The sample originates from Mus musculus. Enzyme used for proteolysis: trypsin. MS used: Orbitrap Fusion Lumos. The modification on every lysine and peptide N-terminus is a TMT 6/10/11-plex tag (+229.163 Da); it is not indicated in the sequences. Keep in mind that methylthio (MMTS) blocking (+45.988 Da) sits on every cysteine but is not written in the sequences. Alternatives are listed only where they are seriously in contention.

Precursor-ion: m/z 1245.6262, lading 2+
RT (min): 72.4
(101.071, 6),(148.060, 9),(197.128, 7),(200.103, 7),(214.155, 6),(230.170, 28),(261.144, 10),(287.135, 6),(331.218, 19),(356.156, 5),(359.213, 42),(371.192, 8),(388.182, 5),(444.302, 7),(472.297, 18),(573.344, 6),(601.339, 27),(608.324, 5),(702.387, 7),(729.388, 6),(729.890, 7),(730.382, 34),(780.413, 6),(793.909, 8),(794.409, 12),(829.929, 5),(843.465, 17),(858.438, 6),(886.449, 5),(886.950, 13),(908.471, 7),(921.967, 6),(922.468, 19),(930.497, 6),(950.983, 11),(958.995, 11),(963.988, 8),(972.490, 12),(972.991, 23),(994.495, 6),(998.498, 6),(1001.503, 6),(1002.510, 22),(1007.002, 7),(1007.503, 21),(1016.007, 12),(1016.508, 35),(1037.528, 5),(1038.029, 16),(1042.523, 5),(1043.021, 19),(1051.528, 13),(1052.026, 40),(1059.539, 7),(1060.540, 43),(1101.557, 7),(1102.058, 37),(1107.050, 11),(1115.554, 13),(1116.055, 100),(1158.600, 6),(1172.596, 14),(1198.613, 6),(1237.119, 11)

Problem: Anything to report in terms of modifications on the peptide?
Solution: No.

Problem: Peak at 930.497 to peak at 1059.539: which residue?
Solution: Between the peaks lies a gap of 129.042, matching glutamate (E), for which the residue mass is 129.043.

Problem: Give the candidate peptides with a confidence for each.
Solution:
- ELEEISERLEEAGGATSAQIE: near certain

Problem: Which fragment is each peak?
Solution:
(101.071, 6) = imm Q,(148.060, 9) = y1,(197.128, 7) = unknown,(200.103, 7) = AQ internal,(214.155, 6) = unknown,(230.170, 28) = whole tag,(261.144, 10) = y2,(287.135, 6) = SAQ internal,(331.218, 19) = a1,(356.156, 5) = unknown,(359.213, 42) = b1,(371.192, 8) = y3-H2O,(388.182, 5) = TSAQ internal,(444.302, 7) = a2,(472.297, 18) = b2,(573.344, 6) = a3,(601.339, 27) = b3,(608.324, 5) = unknown,(702.387, 7) = a4,(729.388, 6) = b10²⁺,(729.890, 7) = b10²⁺ M+1,(730.382, 34) = b4,(780.413, 6) = unknown,(793.909, 8) = b11²⁺,(794.409, 12) = b11²⁺ M+1,(829.929, 5) = unknown,(843.465, 17) = b5,(858.438, 6) = unknown,(886.449, 5) = b14²⁺,(886.950, 13) = unknown,(908.471, 7) = unknown,(921.967, 6) = b15²⁺,(922.468, 19) = unknown,(930.497, 6) = b6,(950.983, 11) = unknown,(958.995, 11) = unknown,(963.988, 8) = unknown,(972.490, 12) = b16²⁺,(972.991, 23) = b16²⁺ M+1,(994.495, 6) = unknown,(998.498, 6) = unknown,(1001.503, 6) = unknown,(1002.510, 22) = unknown,(1007.002, 7) = b17-H2O²⁺,(1007.503, 21) = unknown,(1016.007, 12) = b17²⁺,(1016.508, 35) = unknown,(1037.528, 5) = unknown,(1038.029, 16) = unknown,(1042.523, 5) = b18-H2O²⁺,(1043.021, 19) = b18-NH3²⁺,(1051.528, 13) = b18²⁺,(1052.026, 40) = unknown,(1059.539, 7) = b7,(1060.540, 43) = unknown,(1101.557, 7) = unknown,(1102.058, 37) = unknown,(1107.050, 11) = b19-NH3²⁺,(1115.554, 13) = b19²⁺,(1116.055, 100) = unknown,(1158.600, 6) = unknown,(1172.596, 14) = unknown,(1198.613, 6) = b8-NH3,(1237.119, 11) = parent-NH3²⁺

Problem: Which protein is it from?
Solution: Myosin-2 (Myh2, G3UW82), residues 1149 to 1169; number of other genes with the same peptide: 2.

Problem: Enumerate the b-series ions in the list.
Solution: b1, b2, b3, b4, b5, b6, b7, b10, b11, b14, b15, b16, b17, b18 and b19.